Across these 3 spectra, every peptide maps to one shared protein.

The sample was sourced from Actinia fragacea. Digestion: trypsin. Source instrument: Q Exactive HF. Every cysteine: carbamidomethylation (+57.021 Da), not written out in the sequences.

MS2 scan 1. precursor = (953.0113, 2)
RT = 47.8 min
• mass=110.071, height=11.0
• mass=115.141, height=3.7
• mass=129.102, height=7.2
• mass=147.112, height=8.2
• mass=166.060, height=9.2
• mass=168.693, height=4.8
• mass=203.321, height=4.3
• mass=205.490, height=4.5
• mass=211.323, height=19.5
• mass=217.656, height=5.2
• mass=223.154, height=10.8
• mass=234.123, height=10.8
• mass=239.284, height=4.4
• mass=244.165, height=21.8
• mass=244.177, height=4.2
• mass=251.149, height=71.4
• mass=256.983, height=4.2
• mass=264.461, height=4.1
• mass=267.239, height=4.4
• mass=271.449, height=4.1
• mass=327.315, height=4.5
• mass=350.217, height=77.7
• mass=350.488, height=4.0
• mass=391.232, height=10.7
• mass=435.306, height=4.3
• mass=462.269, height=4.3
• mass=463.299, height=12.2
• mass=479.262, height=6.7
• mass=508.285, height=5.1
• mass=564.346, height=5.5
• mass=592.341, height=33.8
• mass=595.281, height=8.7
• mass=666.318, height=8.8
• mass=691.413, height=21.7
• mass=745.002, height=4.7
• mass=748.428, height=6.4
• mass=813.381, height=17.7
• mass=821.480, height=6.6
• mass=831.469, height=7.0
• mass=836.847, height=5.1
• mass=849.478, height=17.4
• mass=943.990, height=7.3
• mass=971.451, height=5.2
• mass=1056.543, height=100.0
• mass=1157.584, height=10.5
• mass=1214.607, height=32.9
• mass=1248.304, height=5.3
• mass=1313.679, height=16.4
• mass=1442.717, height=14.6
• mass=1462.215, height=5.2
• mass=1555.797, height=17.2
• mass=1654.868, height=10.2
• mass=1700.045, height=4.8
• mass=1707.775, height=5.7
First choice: LHVIEVGTPPTGNQAFPK [0.99]
Annotation:
1056.543 y10+
350.217 b3+
251.149 b2+
592.341 b5+
1214.607 y12+
244.165 y2+
691.413 b6+
849.478 b8+
1555.797 y15+
1313.679 y13+
1442.717 y14+
463.299 b4+
110.071 H immonium
223.154 a2+
391.232 y3+
1157.584 y11+
1654.868 y16+
595.281 internal PPTGNQ
147.112 y1+
129.102 y1-H2O+
831.469 b8-H2O+
479.262 internal HVIE
821.480 a8+
748.428 b7+
564.346 a5+
435.306 a4+
462.269 y4+

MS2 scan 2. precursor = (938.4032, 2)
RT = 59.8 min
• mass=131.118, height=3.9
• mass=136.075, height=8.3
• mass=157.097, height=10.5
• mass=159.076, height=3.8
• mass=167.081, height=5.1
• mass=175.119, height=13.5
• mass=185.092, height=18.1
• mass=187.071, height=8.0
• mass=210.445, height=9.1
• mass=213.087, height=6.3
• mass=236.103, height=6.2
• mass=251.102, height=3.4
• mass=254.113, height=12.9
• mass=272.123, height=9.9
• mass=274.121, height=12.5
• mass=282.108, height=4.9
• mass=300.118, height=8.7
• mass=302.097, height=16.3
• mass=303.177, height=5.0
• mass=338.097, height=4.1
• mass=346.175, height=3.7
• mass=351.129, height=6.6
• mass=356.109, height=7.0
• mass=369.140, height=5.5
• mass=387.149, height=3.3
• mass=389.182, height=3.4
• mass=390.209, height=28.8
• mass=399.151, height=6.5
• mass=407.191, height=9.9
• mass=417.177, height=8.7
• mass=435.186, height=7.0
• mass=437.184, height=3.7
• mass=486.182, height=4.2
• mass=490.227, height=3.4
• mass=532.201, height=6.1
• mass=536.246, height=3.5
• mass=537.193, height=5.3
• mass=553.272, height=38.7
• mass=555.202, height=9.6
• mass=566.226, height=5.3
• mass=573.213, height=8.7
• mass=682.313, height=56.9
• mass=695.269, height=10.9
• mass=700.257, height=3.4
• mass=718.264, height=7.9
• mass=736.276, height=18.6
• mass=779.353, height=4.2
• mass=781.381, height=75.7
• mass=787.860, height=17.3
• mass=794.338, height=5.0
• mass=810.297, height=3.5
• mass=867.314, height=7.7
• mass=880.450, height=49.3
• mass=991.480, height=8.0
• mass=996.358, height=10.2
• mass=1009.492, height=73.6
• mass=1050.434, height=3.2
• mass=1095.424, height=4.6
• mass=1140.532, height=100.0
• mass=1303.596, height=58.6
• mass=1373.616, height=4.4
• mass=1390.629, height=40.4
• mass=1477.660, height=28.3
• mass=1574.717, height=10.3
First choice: ADDPSSYMEVVEYSQR [0.99]
Annotation:
1140.532 y9+
781.381 y6+
1009.492 y8+
1303.596 y10+
682.313 y5+
880.450 y7+
1390.629 y11+
553.272 y4+
390.209 y3+
1477.660 y12+
736.276 b7+
185.092 internal PS
787.860 y13++
302.097 b3+
175.119 y1+
254.113 internal PSS-H2O
695.269 internal PSSYME
157.097 internal PS-CO
1574.717 y13+
996.358 b9+
272.123 internal PSS
555.202 b6-H2O+
573.213 b6+
300.118 internal DPS
136.075 Y immonium
991.480 y8-H2O+
187.071 b2+
718.264 b7-H2O+
867.314 b8+
435.186 internal PSSY
399.151 b4+
213.087 internal DP
566.226 internal PSSYM
167.081 internal PS-H2O
303.177 y2+
282.108 internal DPS-H2O
1095.424 b10+
486.182 b5+
779.353 y13-NH3++
159.076 a2+
536.246 y4-NH3+
251.102 internal SY
387.149 internal DPSS

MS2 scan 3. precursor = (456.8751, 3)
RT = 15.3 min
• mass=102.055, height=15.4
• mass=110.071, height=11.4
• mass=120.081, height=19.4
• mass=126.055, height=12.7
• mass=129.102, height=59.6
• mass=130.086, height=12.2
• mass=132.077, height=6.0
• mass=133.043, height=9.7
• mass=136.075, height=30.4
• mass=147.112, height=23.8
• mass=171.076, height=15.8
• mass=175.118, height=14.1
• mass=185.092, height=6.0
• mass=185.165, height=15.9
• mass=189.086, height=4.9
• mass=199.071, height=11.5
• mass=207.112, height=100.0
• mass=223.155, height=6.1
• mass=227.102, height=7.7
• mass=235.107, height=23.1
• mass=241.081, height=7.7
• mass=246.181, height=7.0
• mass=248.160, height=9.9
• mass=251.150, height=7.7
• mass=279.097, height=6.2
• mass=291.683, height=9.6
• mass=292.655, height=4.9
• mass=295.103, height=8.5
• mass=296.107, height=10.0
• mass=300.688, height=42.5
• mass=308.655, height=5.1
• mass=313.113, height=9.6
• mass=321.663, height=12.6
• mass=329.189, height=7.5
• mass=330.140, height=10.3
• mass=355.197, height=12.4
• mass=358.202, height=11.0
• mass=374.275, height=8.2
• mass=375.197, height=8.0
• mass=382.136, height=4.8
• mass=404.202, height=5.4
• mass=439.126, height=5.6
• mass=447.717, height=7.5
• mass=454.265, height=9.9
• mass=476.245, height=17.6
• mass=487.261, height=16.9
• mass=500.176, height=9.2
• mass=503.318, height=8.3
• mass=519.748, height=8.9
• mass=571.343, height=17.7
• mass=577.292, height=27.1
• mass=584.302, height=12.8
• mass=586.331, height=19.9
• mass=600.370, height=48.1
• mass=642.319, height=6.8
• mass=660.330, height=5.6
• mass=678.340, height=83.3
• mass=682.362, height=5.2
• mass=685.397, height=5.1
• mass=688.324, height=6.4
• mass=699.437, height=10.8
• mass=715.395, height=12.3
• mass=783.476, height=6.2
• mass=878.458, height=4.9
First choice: ESNCYDPEKVK [0.99]
Annotation:
129.102 y1-H2O+
600.370 y5+
300.688 y5++
136.075 Y immonium
147.112 y1+
102.055 a1+
355.197 internal PEK
715.395 y6+
130.086 y1-NH3+
199.071 b2-H2O+
358.202 y6++
454.265 internal PEKV
133.043 C(cam) immonium
291.683 y5-H2O++
313.113 b3-H2O+
519.748 y8++
503.318 y4+
374.275 y3+
246.181 y2+
439.126 internal CYD
189.086 a2+
878.458 y7+

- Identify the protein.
  Clathrin heavy chain (LOC116303332, A0A6P8IR16, Actinia tenebrosa).